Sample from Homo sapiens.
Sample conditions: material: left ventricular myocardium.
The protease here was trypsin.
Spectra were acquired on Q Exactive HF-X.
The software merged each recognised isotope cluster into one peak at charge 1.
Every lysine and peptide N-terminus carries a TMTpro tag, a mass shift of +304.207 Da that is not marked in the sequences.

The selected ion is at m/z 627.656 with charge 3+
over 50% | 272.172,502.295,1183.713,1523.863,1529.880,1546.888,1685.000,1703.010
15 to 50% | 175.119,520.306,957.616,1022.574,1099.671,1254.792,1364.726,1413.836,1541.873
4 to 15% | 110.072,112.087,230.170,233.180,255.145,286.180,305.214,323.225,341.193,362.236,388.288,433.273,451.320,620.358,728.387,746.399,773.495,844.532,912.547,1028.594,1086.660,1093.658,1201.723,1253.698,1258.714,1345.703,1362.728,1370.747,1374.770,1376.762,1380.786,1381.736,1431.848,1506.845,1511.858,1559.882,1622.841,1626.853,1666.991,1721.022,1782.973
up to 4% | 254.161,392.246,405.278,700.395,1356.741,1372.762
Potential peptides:
* GAS(+79.97)PELAKS(+79.97)PR (high, 99%)
PTMs: phosphorylation on S3 and phosphorylation on S9 | Chemical formula: C63[13C]14H133N17[15N]4O28P2 | Calculated mass: 1879.9455 Da | Explained intensity: 32% | Bonds covered: 4 of 10 | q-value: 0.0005 | Protein: Actin filament-associated protein 1-like 1 (AFAP1L1, Q8TED9) | Organism: Homo sapiens | Neutral mass: 1879.946 Da | Order not fixed by the main ion series: S3-S9
Annotation:
- 175.119: y1
- 272.172: y2
- 362.236: b1
- 433.273: b2
- 254.161: y2-H2O
- 255.145: y2-NH3
- 341.193: y3-H3PO4
- 773.495: y4-H3PO4
- 844.532: y5-H3PO4
- 957.616: y6-H3PO4
- 1086.660: y7-H3PO4
- 1183.713: y8-H3PO4
- 502.295: b3-H3PO4
- 728.387: b5-H3PO4
- 405.278: a2
- 112.087: imm(R-NH3)
- 305.214: tag ion